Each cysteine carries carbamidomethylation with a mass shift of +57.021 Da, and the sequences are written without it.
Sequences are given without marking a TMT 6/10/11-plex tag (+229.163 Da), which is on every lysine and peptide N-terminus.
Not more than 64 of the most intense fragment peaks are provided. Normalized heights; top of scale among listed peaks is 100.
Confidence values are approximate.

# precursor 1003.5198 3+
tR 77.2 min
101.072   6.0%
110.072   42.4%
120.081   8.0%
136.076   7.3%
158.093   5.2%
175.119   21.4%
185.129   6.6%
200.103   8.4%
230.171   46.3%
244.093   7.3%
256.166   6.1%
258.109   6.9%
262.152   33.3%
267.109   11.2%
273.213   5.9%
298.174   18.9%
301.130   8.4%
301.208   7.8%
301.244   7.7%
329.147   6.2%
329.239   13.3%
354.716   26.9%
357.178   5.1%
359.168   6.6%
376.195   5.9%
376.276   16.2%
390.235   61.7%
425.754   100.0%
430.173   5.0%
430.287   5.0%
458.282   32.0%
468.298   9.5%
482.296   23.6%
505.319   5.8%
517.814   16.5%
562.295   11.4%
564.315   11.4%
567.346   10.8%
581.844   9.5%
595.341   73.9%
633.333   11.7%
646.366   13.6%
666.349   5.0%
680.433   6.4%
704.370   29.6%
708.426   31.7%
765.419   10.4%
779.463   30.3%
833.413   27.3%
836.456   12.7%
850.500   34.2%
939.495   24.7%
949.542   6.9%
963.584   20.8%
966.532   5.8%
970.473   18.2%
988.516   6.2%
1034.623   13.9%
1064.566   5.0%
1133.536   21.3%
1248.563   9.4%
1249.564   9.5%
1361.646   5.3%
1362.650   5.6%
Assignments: {"425.754": "b6^2", "595.341": "b3", "390.235": "b5^2", "230.171": "whole tag", "110.072": "H immonium", "850.500": "b6", "262.152": "y2", "458.282": "b2", "708.426": "b4", "779.463": "b5", "704.370": "y7", "833.413": "y8", "354.716": "b4^2", "482.296": "b7^2", "175.119": "y1", "1133.536": "y10", "963.584": "b7", "298.174": "b3^2", "970.473": "y9", "517.814": "b8^2", "1034.623": "b8", "646.366": "b10^2", "329.239": "b1", "633.333": "y6", "562.295": "y5", "267.109": "internal EH", "567.346": "a3", "581.844": "b9^2", "1249.564": "y11 isotope", "1248.563": "y11", "200.103": "internal AQ", "301.130": "internal YH", "301.244": "a1", "136.076": "Y immonium", "244.093": "internal NE", "258.109": "internal QE", "359.168": "y3-17", "185.129": "internal IA", "680.433": "a4", "329.147": "internal AQE", "256.166": "internal IAA", "101.072": "Q immonium", "376.195": "y3", "1362.650": "y12 isotope", "1361.646": "y12", "158.093": "y1-17", "357.178": "internal ELN", "430.287": "a2", "430.173": "internal YHE"}
Top candidate: VEHIAALAQELNELDYHEAASVNSR
Confidence in the match: high, 99%
PTMs: only the fixed ones; Elemental formula: C127[13C]4H207N36[15N]O44; Mass error: +5.8 ppm; Matched intensity: 87%; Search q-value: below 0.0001; Protein: Alpha-actinin-3 (Actn3, O88990); Location: 464-488; Taxon: Mus musculus; Precursor neutral mass: 3007.538 Da

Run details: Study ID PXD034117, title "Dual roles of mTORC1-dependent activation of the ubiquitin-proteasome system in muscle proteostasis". Species sampled: Mus musculus. Proteolytic enzyme: trypsin. Acquisition instrument: Q Exactive HF.